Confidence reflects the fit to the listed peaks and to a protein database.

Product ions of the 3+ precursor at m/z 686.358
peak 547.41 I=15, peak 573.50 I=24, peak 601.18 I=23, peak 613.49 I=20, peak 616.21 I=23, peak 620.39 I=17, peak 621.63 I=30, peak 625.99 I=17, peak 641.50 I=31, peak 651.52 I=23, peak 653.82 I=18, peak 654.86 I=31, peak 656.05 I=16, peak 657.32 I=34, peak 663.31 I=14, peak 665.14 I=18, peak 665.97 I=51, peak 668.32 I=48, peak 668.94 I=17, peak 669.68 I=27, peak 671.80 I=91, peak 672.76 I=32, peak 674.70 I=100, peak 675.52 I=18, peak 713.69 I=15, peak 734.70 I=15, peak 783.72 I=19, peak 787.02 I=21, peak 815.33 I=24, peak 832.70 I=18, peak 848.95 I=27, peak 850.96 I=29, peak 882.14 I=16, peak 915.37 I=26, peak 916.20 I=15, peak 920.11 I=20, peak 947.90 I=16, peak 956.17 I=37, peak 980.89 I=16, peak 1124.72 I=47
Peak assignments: y8 815.33, y11 +IVP 1124.72, y13++ +GR 669.68, b11++ 621.63, b18++ 956.17, b10++ or b5 573.50, b8-H2O or y17++ 915.37
Best match: ARSEEM[+15.9949]GRIVPGLPSGWAK
How sure: 90%
Mods: oxidation on M6
Elemental formula: C89H145N27O27S
Calculated monoisotopic mass: 2056.0524 Da
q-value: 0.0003
Protein: Ubiquitin carboxyl-terminal hydrolase 8 (USP8, P40818)
Location: 639-657
Precursor neutral mass: 2056.052 Da
Residues whose order the peaks leave open: A1-M6, G7-R8, I9-P11, G12-A18

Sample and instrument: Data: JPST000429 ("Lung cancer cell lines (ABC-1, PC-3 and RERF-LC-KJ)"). This one is from Homo sapiens. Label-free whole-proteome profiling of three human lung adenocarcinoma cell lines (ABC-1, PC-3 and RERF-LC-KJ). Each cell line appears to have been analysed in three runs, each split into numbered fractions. Sample conditions: strain: PC-3; material: cells; health: lung adenocarcinoma. Enzyme: trypsin. Run on LTQ Orbitrap, fragmented with CID. MS2 resolution: low (0.5 m/z tolerance).